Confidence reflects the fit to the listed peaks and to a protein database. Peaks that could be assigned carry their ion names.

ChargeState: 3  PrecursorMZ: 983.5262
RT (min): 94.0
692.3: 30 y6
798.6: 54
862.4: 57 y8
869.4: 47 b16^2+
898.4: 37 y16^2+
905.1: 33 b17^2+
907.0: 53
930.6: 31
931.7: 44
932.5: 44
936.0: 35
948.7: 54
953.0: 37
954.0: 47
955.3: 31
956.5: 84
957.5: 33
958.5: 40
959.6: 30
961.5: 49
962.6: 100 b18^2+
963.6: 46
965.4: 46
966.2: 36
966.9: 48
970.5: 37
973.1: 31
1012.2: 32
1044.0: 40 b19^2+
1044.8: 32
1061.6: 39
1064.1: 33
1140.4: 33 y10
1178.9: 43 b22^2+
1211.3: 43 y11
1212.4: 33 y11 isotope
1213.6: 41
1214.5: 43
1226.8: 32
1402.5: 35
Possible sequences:
#1 TIVAIN[Deamidated]KDPEAPIFQVADYGIVADLFK - leaning

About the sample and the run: enzyme=trypsin. Peptides were fragmented with CID. Low-resolution MS/MS; allow 0.5 m/z on fragment masses.